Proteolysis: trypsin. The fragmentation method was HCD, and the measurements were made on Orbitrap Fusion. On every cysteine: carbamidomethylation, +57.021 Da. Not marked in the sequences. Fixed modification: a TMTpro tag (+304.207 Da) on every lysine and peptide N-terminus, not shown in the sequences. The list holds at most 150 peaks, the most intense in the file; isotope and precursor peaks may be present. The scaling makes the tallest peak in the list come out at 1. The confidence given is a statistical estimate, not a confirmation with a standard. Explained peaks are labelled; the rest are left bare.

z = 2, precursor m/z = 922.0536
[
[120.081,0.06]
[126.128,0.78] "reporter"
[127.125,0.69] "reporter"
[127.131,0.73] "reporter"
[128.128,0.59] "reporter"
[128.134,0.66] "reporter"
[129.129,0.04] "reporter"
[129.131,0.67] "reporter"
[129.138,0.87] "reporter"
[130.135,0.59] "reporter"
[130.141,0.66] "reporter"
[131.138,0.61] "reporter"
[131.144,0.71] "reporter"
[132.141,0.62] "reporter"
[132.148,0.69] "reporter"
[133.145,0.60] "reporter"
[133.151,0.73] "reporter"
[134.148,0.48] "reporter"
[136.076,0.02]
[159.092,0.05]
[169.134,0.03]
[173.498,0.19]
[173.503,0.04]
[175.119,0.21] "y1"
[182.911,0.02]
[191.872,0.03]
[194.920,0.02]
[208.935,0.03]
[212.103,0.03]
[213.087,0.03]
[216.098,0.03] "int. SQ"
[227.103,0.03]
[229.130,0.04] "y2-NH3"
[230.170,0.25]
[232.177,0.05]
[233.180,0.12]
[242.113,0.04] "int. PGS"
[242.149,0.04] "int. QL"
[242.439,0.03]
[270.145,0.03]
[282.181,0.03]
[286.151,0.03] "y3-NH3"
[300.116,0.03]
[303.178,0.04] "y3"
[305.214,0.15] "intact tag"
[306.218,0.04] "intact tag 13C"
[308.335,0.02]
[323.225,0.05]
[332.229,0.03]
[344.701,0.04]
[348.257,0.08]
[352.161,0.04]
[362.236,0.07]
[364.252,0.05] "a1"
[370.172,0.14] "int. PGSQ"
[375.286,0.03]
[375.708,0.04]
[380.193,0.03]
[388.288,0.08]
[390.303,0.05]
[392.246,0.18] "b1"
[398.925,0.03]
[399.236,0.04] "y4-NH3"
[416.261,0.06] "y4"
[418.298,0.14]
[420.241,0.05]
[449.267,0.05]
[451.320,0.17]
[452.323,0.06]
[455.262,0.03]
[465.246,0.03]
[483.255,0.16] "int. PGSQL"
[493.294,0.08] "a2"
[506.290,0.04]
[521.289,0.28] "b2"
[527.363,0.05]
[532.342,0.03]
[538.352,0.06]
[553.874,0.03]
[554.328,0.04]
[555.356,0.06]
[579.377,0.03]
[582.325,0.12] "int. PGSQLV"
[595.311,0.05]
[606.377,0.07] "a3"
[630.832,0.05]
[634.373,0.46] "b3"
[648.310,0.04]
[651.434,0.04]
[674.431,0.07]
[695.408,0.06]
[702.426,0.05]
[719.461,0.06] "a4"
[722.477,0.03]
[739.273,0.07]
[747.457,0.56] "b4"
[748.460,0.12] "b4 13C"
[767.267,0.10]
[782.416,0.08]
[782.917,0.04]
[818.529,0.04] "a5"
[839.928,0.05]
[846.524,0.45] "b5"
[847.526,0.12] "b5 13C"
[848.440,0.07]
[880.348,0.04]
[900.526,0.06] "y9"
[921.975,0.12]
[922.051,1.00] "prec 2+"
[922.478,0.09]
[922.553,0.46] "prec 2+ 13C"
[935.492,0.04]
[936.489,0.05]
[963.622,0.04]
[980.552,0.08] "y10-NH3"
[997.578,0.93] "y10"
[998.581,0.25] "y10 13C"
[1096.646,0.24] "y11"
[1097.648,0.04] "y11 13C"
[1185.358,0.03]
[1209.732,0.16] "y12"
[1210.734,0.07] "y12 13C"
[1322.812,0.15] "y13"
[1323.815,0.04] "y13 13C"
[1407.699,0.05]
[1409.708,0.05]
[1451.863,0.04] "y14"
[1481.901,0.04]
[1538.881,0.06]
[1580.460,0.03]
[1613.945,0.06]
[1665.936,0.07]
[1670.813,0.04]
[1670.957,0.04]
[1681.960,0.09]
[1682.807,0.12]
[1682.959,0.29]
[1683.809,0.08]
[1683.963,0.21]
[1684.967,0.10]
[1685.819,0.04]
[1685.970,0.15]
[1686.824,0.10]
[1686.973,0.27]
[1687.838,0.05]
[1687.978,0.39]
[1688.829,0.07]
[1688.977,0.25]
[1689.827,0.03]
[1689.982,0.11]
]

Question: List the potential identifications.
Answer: SELLVPGSQLVLGAR
How sure: 0.99

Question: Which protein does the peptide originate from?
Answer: POP1 homolog, ribonuclease P/MRP subunit (Pop1, D4AE75), residues 606 to 620.

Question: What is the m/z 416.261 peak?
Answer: Ion y4 is the peak at m/z 416.261: the last 4 residues (LGAR), charge 1+.

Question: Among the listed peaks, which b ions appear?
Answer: b1, b2, b3, b4 and b5.